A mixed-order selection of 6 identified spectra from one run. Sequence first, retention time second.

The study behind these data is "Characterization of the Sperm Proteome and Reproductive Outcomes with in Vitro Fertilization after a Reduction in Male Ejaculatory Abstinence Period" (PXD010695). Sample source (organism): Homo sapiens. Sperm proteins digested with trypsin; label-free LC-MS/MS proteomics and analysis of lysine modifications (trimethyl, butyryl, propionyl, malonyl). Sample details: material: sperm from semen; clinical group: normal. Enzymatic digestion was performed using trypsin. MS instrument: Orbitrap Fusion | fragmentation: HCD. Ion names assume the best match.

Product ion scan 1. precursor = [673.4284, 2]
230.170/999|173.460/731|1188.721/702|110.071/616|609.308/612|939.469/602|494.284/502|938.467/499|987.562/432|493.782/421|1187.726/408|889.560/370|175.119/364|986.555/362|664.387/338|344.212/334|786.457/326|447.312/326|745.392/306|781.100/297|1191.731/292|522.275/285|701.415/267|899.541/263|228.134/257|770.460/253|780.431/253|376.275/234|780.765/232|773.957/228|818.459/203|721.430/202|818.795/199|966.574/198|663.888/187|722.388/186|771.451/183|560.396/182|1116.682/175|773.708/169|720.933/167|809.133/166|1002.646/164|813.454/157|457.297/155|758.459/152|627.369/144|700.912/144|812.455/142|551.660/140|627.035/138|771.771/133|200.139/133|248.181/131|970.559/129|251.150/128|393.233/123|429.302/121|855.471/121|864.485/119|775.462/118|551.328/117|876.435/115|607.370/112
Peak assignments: y1 +K[TMT6plex] (376.28), y2 +A (447.31), y3 +I (560.40), y6 +SEI (889.56), y7 +I (1002.65), b1 +[TMT6plex]-N (344.21), b2 +I (457.30), b5 +SEI (786.46), b6 +I (899.54), a2 (429.30), a5 (758.46), tag ion (230.17)
Putative peptide: [TMT6plex]-NISEIIAK[TMT6plex], 99%
Recorded at 25.9 min

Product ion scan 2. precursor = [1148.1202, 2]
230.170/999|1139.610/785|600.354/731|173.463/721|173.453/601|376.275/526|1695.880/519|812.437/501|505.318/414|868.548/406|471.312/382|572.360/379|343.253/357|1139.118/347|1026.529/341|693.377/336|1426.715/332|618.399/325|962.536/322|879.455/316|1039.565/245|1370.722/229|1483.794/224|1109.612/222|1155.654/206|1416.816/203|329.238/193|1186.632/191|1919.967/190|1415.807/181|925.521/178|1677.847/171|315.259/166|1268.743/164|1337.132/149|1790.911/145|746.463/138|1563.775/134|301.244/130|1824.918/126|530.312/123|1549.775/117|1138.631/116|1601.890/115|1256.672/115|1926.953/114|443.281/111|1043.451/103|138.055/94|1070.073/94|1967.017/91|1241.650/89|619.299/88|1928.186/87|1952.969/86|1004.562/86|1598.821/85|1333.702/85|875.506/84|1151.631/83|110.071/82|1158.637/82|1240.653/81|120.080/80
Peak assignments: y1 +K[TMT6plex] (376.28), y2 +E (505.32), y3 +L (618.40), y4 +Q (746.46), y5 +E (875.51), y6 +S (962.54), y7 +F (1109.61), y8 +F (1256.67), y9 +N (1370.72), y10 +I (1483.79), y11 +D (1598.82), y12 +P (1695.88), y13 +E (1824.92), y14 +Q (1952.97), b1 +[TMT6plex]-L (343.25), b2 +Q (471.31), b3 +E (600.35), b5 +PD (812.44), b6 +I (925.52), b7 +N (1039.57), b8 +F (1186.63), b9 +F (1333.70), b11 +SE (1549.78), b12 +Q (1677.85), b13 +L (1790.91), b14 +E (1919.97), a1 (315.26), a3 (572.36), a8 (1158.64), parent-18^2 (1139.12), parent-17^2 (1139.61), immonium F (120.08), tag ion (230.17)
Putative peptide: [TMT6plex]-LQEPDINFFSEQLEK[TMT6plex], 99%
Recorded at 33.6 min

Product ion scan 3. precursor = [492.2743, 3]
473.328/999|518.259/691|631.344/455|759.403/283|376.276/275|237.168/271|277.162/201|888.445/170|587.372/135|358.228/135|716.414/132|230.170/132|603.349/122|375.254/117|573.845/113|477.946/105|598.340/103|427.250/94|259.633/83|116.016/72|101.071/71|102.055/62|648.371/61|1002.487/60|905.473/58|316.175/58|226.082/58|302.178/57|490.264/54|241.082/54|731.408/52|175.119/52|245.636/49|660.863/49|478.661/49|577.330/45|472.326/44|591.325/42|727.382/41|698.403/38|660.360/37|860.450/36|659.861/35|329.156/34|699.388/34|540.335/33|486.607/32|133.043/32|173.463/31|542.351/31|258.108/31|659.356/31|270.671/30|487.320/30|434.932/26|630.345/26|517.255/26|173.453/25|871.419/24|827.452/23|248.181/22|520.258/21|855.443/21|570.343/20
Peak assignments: y1 +K[TMT6plex] (376.28), y2 +P (473.33), y2^2 (237.17), y3 +N (587.37), y4 +E (716.41), b1 +[TMT6plex]-Q (358.23), b2 +C[Carbamidomethyl] (518.26), b3 +L (631.34), b4 +Q (759.40), b5 +E (888.45), b6 +N (1002.49), y3-17 (570.34), y4-18 (698.40), y4-17 (699.39), y5-17 (827.45), b5-17 (871.42), a2 (490.26), a3 (603.35), a4 (731.41), a5 (860.45), QE internal (258.11), immonium Q (101.07), immonium E (102.06), immonium C(cam) (133.04), tag ion (230.17)
Putative peptide: [TMT6plex]-QC[Carbamidomethyl]LQENPK[TMT6plex], 99%
Recorded at 14.9 min

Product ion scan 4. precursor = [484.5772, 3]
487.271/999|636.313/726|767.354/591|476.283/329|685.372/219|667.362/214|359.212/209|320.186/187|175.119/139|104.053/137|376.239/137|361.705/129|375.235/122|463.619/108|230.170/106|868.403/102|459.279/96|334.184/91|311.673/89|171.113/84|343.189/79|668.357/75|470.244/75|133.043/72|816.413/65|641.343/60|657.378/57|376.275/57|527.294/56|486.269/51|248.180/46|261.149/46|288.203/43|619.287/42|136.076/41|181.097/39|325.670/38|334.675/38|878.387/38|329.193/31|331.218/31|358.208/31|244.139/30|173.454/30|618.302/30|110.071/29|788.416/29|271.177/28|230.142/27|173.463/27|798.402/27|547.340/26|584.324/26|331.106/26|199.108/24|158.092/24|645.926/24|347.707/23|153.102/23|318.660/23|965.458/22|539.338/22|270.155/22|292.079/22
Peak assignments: y1 +R (175.12), y2 +L (288.20), y3 +S (375.24), y4 +T (476.28), y5 +C[Carbamidomethyl] (636.31), y5^2 (318.66), y6 +M (767.35), y7 +T (868.40), y8 +P (965.46), b1 +[TMT6plex]-E (359.21), b2 +Q (487.27), b3 +P (584.32), b4 +T (685.37), b5 +M (816.41), y1-17 (158.09), y2-17 (271.18), y3-17 (358.21), y5-18 (618.30), y5-17 (619.29), b2-17 (470.24), b4-18 (667.36), b5-18 (798.40), a1 (331.22), a2 (459.28), a4 (657.38), a5 (788.42), PT-28 internal (171.11), PT-18 internal (181.10), PT internal (199.11), MC[Carbamidomethyl] internal (292.08), immonium M (104.05), immonium C(cam) (133.04), tag ion (230.17)
Putative peptide: [TMT6plex]-EQPTMC[Carbamidomethyl]TSLR, 99%
Recorded at 17.3 min

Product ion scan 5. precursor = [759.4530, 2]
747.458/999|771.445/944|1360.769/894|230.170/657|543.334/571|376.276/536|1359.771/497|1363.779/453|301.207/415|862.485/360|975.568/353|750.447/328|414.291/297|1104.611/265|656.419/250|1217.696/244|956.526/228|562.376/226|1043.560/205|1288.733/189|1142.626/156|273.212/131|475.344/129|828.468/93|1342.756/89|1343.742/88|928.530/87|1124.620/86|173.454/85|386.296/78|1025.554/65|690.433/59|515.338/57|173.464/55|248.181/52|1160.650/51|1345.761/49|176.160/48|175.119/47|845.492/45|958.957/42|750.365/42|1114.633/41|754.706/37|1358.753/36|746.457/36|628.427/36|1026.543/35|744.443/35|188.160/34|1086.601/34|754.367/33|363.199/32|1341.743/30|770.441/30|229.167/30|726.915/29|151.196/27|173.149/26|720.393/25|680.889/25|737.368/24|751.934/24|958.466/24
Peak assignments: y1 +K[TMT6plex] (376.28), y2 +V (475.34), y3 +S (562.38), y4 +Q (690.43), y5 +G (747.46), y6 +D (862.49), y7 +L (975.57), y8 +E (1104.61), y9 +L (1217.70), b1 +[TMT6plex]-A (301.21), b2 +L (414.29), b3 +E (543.33), b4 +L (656.42), b5 +D (771.45), b6 +G (828.47), b7 +Q (956.53), b8 +S (1043.56), b9 +V (1142.63), y8-18 (1086.60), b8-18 (1025.55), b9-18 (1124.62), a1 (273.21), a2 (386.30), a3 (515.34), a4 (628.43), a7 (928.53), a9 (1114.63), parent-18^2 (750.45), tag ion (230.17)
Putative peptide: [TMT6plex]-ALELDGQSVK[TMT6plex], 99%
Recorded at 22.9 min

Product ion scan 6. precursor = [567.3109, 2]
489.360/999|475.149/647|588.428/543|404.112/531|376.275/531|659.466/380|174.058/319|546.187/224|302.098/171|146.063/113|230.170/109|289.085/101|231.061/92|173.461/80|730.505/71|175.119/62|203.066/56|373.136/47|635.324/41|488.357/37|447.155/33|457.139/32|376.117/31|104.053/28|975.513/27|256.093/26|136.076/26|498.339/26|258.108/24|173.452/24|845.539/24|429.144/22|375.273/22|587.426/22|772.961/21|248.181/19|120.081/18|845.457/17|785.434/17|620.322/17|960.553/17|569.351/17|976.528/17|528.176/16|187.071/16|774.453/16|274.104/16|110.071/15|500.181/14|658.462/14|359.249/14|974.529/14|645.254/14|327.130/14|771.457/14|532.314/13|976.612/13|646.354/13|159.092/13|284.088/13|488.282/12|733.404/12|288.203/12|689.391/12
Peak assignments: y1 +K[TMT6plex] (376.28), y2 +L (489.36), y3 +V (588.43), y4 +A (659.47), y5 +A (730.51), y7 +DD (960.55), b1 +[Acetyl]-M (174.06), b2 +D (289.09), b3 +D (404.11), b4 +A (475.15), b5 +A (546.19), b6 +V (645.25), y1-17 (359.25), b4-18 (457.14), b5-18 (528.18), a1 (146.06), a3 (376.12), a4 (447.16), DA internal (187.07), DD-28 internal (203.07), DD internal (231.06), DAA internal (258.11), DDA internal (302.10), DDAA internal (373.14), immonium M (104.05), tag ion (230.17)
Putative peptide: [Acetyl]-MDDAAVLK[TMT6plex], 90%
Recorded at 26.1 min